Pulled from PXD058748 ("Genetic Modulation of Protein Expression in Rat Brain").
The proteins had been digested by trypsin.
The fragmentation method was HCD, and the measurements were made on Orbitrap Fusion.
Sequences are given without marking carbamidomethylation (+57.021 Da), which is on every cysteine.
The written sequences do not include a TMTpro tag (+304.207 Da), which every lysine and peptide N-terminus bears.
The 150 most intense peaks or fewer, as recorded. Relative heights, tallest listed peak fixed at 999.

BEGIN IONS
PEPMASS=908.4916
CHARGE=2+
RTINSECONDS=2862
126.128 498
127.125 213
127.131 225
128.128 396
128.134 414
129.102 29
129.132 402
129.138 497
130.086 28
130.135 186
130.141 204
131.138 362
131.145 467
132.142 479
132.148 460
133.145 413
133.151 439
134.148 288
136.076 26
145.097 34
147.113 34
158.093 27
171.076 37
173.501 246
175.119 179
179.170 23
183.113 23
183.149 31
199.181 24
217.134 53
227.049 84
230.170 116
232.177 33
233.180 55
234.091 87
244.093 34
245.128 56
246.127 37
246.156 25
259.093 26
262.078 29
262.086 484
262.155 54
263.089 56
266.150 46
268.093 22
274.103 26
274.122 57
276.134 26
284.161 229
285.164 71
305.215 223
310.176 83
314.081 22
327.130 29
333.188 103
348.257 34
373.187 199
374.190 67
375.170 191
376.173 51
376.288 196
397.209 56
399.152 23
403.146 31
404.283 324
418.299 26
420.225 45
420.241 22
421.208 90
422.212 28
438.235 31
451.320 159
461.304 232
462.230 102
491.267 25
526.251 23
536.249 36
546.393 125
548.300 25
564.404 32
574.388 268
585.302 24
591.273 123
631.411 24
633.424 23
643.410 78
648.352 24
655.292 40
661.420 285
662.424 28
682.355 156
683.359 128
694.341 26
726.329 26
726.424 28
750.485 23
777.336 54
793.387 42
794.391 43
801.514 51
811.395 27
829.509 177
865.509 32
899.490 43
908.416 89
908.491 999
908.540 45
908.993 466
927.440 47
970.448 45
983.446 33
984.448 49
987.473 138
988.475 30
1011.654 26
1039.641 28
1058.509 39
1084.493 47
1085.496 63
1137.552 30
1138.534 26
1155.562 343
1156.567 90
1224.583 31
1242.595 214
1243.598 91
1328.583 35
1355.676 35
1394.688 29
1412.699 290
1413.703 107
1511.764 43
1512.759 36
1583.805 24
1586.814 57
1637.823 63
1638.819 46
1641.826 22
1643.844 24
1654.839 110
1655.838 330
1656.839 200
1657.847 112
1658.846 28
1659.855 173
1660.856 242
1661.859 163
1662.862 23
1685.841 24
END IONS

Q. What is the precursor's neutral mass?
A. Applying (m/z − 1.00728) × 2 yields 1814.969 Da.

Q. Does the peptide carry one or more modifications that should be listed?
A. The answer is no.

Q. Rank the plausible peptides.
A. VGLSPAPLGEEEASR [0.99]

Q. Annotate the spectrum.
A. tag reporter (126.13); tag reporter (127.13); tag reporter (127.13); tag reporter (128.13); tag reporter (128.13); tag reporter (129.13); tag reporter (129.14); tag reporter (130.14); tag reporter (130.14); tag reporter (131.14); tag reporter (131.15); tag reporter (132.14); tag reporter (132.15); tag reporter (133.15); tag reporter (133.15); tag reporter (134.15); y1-NH3 (158.09); y1 (175.12); int. EE (259.09); int. PAP (266.15); whole tag (305.22); y3 (333.19); a1 (376.29); int. PLGE (397.21); b1 (404.28); b2 (461.30); y4 (462.23); int. PLGEE (526.25); a3 (546.39); b3 (574.39); y5 (591.27); a4 (633.42); b4-H2O (643.41); int. PLGEEE (655.29); b4 (661.42); b4 M+1 (662.42); y7 (777.34); a6 (801.51); b6 (829.51); prec-H2O++ (899.49); prec++ (908.49); prec++ M+1 (908.99); y9-NH3 (970.45); y9 (987.47); y9 M+1 (988.48); a8 (1011.65); b8 (1039.64); y10 (1058.51); y11-H2O (1137.55); y11-NH3 (1138.53); y11 (1155.56); y11 M+1 (1156.57); y12-H2O (1224.58); y12 (1242.60); y12 M+1 (1243.60); y13 (1355.68); y14-H2O (1394.69); y14 (1412.70); y14 M+1 (1413.70)

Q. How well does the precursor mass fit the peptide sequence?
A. With a calculated m/z of 908.4922, the error comes to -0.7 ppm.